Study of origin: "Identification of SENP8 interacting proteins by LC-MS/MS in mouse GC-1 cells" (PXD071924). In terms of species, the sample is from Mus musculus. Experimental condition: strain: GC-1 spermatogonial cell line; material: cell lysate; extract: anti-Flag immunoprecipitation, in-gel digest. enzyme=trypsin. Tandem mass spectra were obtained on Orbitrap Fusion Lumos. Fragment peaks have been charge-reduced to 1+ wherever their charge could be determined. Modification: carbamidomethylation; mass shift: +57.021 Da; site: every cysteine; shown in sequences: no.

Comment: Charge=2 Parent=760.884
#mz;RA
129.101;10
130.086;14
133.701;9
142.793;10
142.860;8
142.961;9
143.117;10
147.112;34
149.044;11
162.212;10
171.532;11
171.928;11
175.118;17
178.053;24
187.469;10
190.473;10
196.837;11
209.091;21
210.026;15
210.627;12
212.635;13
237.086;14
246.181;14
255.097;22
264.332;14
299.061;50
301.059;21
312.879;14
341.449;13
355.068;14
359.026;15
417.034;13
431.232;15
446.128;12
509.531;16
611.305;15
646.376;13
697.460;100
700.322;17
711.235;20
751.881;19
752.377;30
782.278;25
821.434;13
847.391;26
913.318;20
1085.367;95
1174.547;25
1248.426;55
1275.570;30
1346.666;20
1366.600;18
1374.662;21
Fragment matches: y1 = 147.11; y2 = 246.18; y7 = 821.43; y10²⁺ = 611.31; b6 = 700.32; b7 = 847.39; b10 = 1174.55; b11 = 1275.57; b12 = 1374.66; y1-H2O = 129.10; y1-NH3 = 130.09; a2 = 143.12; parent-H2O²⁺ = 751.88; parent-NH3²⁺ = 752.38
Best hit: AVEERDFPTETVK (99%)
Modifications: none
Formula: C66H105N17O24
Calculated monoisotopic mass: 1519.7518 Da
Backbone bonds with an ion: 6 of 12
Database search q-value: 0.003
Measured neutral mass: 1519.753 Da
Residues whose order the peaks leave open: A1-E3, E4-D6, P8-E10